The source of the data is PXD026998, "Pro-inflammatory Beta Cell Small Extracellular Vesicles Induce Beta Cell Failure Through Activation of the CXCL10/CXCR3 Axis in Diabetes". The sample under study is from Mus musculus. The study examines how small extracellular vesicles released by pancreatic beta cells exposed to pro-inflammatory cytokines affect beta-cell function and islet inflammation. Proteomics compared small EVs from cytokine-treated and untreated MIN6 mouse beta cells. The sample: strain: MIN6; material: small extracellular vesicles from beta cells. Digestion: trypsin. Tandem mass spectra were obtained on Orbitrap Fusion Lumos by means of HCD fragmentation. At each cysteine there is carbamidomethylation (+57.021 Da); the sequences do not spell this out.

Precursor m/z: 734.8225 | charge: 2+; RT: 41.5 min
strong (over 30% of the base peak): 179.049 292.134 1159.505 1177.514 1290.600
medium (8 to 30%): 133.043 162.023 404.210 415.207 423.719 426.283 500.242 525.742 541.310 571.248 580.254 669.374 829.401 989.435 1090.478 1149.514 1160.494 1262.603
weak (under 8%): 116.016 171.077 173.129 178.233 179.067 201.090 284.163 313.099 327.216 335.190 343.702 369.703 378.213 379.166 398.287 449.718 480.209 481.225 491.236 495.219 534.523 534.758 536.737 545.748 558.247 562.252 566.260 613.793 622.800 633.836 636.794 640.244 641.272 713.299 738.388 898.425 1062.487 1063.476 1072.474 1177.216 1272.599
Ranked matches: {"RGIVDQCCTSIC": 0.99}
Molecular formula: C56H97N19O21S3
Precursor error: +2.4 ppm
Matched intensity: 78%
Peptide ends: one end was not made by the enzyme
Stretches of unproven order: R1-I3
What each peak is:
mz,ion
179.049,y1
1290.600,b11
1177.514,b10
1159.505,b10-18
292.134,y2
1262.603,a11
1090.478,b9
580.254,b10-18^2
829.401,b7
1160.494,b10-17
669.374,b6
426.283,b4
989.435,b8
541.310,b5
133.043,Imm-C(cam)
415.207,b7^2
1149.514,a10
1062.487,a9
379.166,y3
1072.474,b9-18
545.748,b9^2
495.219,b8^2
327.216,b3
480.209,y4
398.287,a4
1272.599,b11-18
640.244,y5
335.190,b6^2
536.737,b9-18^2
636.794,b11-18^2